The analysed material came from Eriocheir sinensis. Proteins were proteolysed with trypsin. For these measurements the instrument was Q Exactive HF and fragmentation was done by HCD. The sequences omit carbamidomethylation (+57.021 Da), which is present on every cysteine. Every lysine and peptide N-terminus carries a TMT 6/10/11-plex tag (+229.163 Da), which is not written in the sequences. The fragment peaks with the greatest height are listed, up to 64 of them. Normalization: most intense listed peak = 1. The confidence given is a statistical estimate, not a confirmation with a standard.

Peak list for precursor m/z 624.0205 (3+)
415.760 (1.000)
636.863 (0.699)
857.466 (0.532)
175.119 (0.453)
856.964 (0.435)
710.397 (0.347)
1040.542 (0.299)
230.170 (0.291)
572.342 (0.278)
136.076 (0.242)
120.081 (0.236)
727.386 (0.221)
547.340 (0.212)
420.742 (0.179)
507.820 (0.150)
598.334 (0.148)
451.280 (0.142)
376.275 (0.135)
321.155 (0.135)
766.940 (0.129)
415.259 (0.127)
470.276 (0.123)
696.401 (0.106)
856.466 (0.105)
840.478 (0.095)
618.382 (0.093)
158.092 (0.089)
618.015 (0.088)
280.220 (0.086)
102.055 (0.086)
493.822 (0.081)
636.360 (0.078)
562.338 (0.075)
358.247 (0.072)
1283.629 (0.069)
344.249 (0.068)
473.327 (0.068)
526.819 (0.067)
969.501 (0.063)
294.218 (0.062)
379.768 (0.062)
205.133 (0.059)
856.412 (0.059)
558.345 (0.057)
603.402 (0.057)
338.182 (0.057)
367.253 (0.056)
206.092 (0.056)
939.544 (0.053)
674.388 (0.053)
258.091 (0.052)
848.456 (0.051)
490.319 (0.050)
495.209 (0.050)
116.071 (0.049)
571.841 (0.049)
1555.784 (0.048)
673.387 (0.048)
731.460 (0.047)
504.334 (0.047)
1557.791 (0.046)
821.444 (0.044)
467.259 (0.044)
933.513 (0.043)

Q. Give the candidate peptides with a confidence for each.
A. KGADALEEFLYR (prob. 0.99)

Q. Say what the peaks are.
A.
175.119,y1
338.182,y2
598.334,y4
856.412,y6
969.501,y7
1040.542,y8
1283.629,y11
294.218,b1(2+)
358.247,b3(2+)
415.760,b4(2+)
451.280,b5(2+)
507.820,b6(2+)
572.342,b7(2+)
636.863,b8(2+)
710.397,b9(2+)
766.940,b10(2+)
158.092,y1-17
321.155,y2-17
618.015,precursor-18(3+)
102.055,immonium E
120.081,immonium F
136.076,immonium Y
230.170,intact tag

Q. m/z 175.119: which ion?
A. You are looking at y1 at m/z 175.119, which corresponds to the last residue (R), charge 1+.

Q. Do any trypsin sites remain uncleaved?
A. 1: after K1.

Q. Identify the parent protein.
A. RNA helicase (A0A2H4DJZ2), residues 398 to 409.

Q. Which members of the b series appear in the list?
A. b1, b3, b4, b5, b6, b7, b8, b9 and b10.